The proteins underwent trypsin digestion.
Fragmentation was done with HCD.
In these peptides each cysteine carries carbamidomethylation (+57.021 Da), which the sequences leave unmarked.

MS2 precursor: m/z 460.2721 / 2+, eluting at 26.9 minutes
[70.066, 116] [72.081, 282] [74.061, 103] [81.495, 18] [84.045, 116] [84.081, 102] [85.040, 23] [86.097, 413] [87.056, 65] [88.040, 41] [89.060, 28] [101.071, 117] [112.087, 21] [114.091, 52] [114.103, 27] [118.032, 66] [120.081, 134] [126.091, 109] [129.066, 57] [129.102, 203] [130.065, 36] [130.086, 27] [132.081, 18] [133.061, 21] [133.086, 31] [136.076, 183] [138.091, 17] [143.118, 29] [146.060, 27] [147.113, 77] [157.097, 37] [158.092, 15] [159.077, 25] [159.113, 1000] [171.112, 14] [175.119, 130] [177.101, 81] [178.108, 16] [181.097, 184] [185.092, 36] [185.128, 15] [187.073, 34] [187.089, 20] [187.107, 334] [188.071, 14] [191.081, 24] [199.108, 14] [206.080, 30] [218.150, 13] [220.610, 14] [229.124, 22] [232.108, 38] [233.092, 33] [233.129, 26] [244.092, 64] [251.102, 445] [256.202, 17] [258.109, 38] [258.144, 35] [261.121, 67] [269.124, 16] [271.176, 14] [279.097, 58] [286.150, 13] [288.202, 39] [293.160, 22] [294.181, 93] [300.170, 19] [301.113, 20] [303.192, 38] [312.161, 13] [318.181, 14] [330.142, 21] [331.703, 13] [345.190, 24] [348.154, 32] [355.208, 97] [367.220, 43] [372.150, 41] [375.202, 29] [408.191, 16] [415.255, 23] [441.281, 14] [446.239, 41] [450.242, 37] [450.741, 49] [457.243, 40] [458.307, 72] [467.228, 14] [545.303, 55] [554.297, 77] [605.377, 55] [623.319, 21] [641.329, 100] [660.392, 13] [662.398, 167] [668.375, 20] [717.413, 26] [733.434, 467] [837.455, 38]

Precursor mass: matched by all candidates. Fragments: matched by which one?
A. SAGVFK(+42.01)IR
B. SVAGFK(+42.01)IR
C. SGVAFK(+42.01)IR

Candidate B. Looking at matched b and y ions, we get 6 for A, 11 for B and 5 for C.

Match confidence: fairly confident
Peaks accounted for: {"Imm-V": 72.081, "Imm-L/I": 86.097, "AG-CO internal": 101.071, "Imm-R-NH3": 112.087, "Imm-F": 120.081, "Imm-K(ac)-NH3": 126.091, "AG internal": 129.066, "Imm-K(ac)": 143.118, "y1-NH3": 158.092, "a2": 159.113, "VA internal": 171.112, "y1": 175.119, "b2": 187.107, "b3": 258.144, "y2-NH3": 271.176, "y2": 288.202, "y4²⁺": 303.192, "FK(+42.01) internal": 318.181, "y5²⁺": 331.703, "y6²⁺": 367.220, "GFK(+42.01) internal": 375.202, "y3-NH3": 441.281, "AGFK(+42.01) internal": 446.239, "y3": 458.307, "y4": 605.377, "y5": 662.398, "y6": 733.434}